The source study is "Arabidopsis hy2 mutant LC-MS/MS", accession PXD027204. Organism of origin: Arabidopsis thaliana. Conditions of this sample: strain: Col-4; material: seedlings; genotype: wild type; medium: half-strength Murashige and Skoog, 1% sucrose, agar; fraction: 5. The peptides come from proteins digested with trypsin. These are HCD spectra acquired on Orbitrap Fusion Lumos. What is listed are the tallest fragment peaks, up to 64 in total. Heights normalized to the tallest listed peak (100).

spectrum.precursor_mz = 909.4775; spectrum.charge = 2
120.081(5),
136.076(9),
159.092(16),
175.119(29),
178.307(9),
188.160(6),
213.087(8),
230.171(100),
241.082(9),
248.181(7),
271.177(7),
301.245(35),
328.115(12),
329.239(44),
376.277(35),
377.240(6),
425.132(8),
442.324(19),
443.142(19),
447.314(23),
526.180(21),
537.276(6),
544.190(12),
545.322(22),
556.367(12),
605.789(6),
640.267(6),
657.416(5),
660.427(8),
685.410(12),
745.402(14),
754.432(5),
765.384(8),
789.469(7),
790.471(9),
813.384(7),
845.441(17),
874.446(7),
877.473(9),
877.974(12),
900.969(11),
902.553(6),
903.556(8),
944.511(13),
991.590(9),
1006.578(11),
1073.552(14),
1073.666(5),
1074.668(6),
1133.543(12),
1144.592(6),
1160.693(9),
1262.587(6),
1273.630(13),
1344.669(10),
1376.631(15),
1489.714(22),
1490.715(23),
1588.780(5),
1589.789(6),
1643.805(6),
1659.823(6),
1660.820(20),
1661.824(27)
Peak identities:
| m/z | ion |
|---|---|
| 230.171 | whole tag |
| 329.239 | b1 |
| 301.245 | a1 |
| 175.119 | y1 |
| 1490.715 | y12 13C |
| 545.322 | y4 |
| 1489.714 | y12 |
| 442.324 | b2 |
| 845.441 | b5 |
| 159.092 | imm. W |
| 1376.631 | y11 |
| 745.402 | y6 |
| 1073.552 | b7 |
| 944.511 | b6 |
| 1273.630 | b9 |
| 556.367 | b3 |
| 1133.543 | y9 |
| 685.410 | b4 |
| 900.969 | precursor-NH3++ |
| 1344.669 | b10 |
| 271.177 | y2-NH3 |
| 874.446 | y7 |
| 1144.592 | b8 |
| 1262.587 | y10 |
| 657.416 | a4 |
Sequence: [TMT6plex]-VLNEC[Carbamidomethyl]VEAEAWLR
Assignment confidence: almost certain
Modifications: a TMT 6/10/11-plex tag on the N-terminus and carbamidomethylation on C5
Chemical formula: C77[13C]4H129N20[15N]O24S
Calculated mass: 1816.9345 Da
Precursor error: +3.3 ppm
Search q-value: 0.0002
Precursor neutral mass: 1816.940 Da